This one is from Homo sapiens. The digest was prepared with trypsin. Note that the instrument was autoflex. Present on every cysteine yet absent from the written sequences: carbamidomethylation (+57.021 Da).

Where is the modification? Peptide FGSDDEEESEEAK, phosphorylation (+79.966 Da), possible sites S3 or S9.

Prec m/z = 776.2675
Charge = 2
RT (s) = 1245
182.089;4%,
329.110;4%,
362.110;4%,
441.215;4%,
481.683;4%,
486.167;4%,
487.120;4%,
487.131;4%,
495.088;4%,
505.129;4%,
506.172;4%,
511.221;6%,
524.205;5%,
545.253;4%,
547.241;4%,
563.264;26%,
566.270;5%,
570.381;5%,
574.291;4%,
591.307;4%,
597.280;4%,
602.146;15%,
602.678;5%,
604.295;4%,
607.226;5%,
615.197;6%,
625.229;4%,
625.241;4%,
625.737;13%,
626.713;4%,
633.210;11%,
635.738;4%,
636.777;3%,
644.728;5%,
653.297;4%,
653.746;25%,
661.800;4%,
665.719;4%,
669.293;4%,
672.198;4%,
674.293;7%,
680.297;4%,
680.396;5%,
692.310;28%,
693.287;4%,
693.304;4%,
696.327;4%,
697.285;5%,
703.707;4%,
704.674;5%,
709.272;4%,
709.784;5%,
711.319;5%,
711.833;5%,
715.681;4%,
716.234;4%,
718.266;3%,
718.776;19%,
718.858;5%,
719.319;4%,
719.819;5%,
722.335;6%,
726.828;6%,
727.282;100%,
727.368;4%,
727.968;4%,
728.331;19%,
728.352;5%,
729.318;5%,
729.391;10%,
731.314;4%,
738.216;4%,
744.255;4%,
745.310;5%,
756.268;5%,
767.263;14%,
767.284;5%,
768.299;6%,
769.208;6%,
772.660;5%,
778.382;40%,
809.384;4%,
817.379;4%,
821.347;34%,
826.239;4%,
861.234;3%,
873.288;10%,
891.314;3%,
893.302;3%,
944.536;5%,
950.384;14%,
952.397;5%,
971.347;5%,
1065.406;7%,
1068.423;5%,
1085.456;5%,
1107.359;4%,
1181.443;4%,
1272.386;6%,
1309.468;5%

Result: site S3, FGS[+79.9663]DDEEESEEAK. S3, not S9, is consistent with y5 at 563.264, y6 at 692.310 and y7 at 821.347.

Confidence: 99%
Labelled peaks: b4 (487.12), y9-H2O²⁺ (524.21), y5-H2O (545.25), y5 (563.26), b5 (602.15), y11-H3PO4²⁺ (625.24), b6-H3PO4 (633.21), y12-H3PO4²⁺ (653.75), y11-NH3²⁺ (665.72), y6-H2O (674.29), y6 (692.31), precursor-H3PO4²⁺ (727.28), precursor-H2O²⁺ (767.26), y7 (821.35), y8 (950.38), y9 (1065.41), b10-H3PO4 (1107.36)